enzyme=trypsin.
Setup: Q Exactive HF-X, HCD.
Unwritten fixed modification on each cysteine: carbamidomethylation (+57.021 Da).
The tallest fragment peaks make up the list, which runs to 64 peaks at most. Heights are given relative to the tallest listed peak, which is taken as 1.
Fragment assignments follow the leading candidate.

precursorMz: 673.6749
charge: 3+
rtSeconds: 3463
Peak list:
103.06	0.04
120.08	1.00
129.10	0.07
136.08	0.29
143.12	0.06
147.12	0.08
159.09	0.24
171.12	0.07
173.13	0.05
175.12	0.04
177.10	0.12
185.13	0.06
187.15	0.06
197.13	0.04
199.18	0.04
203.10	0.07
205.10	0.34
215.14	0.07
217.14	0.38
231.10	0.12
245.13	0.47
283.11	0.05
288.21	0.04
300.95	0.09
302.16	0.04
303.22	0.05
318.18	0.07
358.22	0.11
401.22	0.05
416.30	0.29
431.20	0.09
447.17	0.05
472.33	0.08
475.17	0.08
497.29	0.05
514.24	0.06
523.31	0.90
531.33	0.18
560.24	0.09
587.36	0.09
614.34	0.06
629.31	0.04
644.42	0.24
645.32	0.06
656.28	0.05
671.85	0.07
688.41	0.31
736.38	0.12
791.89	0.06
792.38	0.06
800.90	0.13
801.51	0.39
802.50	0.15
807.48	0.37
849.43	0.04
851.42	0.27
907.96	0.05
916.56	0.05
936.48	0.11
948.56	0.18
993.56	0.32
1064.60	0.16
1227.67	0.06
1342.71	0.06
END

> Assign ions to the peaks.
120.08 immonium F | 129.10 y1-H2O | 136.08 immonium Y | 143.12 internal-GL-CO | 147.12 y1 | 159.09 immonium W | 171.12 internal-GL | 177.10 a2 | 187.15 internal-LT-CO | 197.13 internal-LT-H2O | 203.10 internal-TE-CO | 205.10 b2 | 215.14 internal-LT | 231.10 internal-TE | 303.22 y2 | 318.18 b3 | 401.22 b4-H2O | 416.30 y3 | 475.17 internal-TEED | 497.29 y7^2 | 531.33 y4 | 614.34 y9^2 | 644.42 y5 | 671.85 y10^2 | 736.38 y11^2 | 791.89 y12-H2O^2 | 792.38 y12-NH3^2 | 800.90 y12^2 | 807.48 y6 | 851.42 y13^2 | 907.96 y14^2 | 936.48 y15^2 | 993.56 y7 | 1064.60 y8 | 1227.67 y9 | 1342.71 y10

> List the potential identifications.
FGLTEEDYAWYLDLRK
Match confidence: very high, 99%